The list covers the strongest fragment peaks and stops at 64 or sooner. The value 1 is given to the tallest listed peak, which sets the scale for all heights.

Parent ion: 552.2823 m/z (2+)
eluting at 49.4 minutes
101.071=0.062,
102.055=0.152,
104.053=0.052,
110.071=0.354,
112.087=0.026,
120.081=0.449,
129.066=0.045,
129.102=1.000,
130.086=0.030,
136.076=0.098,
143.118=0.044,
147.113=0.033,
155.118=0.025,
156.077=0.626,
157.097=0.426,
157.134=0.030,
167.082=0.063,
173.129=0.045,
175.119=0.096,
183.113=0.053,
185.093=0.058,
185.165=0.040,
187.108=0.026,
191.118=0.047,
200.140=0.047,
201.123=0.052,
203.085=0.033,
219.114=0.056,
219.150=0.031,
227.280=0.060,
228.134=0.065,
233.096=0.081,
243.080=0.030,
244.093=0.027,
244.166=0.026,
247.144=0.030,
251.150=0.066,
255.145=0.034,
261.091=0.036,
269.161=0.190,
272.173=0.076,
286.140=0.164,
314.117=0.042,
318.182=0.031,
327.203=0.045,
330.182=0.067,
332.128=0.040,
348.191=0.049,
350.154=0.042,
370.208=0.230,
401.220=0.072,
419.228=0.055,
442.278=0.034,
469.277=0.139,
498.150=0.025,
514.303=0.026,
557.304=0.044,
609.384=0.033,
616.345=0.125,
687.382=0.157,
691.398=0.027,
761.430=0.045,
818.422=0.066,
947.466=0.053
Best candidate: GVEMAFVTLH - high
Calculated monoisotopic mass: 1102.5481 Da | Share of listed intensity explained: 79% | Cleavages seen: 8 of 9 | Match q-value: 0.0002 | Observed mass: 1102.550 Da | Order not shown by the fragments: G1-V2
Assignments: imm E at 102.055, imm M at 104.053, imm H at 110.071, imm F at 120.081, a_2+ at 129.102, y_1+ at 156.077, b_2+ at 157.097, internal-VT-CO at 173.129, internal-VT-H2O at 183.113, internal-AF-CO at 191.118, internal-VT at 201.123, internal-MA at 203.085, internal-AF at 219.114, internal-FV-CO at 219.150, internal-EM-CO at 233.096, internal-EM-H2O at 243.080, internal-FV at 247.144, y_2-H2O+ at 251.150, internal-EM at 261.091, y_2+ at 269.161, b_3+ at 286.140, internal-EMA-H2O at 314.117, internal-AFV at 318.182, internal-FVT-H2O at 330.182, internal-EMA at 332.128, internal-FVT at 348.191, internal-MAF at 350.154, y_3+ at 370.208, internal-AFVT at 419.228, y_4+ at 469.277, y_5+ at 616.345, y_6+ at 687.382, y_7+ at 818.422, y_8+ at 947.466

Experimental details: The sample was digested using trypsin. Fragmented using HCD.